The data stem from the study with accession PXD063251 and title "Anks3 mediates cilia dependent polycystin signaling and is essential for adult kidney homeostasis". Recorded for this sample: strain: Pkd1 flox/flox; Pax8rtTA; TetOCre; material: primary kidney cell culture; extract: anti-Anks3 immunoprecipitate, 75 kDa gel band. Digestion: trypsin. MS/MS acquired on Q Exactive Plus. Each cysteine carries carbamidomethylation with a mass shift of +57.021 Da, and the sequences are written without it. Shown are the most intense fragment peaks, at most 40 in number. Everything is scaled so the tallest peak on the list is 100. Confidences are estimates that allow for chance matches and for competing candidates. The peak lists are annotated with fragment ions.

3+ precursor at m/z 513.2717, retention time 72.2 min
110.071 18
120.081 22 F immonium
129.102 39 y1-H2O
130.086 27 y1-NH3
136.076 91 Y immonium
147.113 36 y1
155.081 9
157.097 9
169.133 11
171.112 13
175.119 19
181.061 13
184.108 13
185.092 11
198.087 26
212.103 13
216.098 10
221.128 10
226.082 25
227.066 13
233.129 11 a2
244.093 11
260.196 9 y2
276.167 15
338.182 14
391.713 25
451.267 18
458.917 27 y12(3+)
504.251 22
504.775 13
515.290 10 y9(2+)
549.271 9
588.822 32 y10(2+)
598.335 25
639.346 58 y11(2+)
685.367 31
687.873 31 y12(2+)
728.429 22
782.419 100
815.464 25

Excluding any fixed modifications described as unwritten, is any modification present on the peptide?
No, nothing to report.

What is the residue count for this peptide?
The peptide is 13 residues long.

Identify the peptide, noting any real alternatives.
YPTFQDRPVSSLK, probability 99%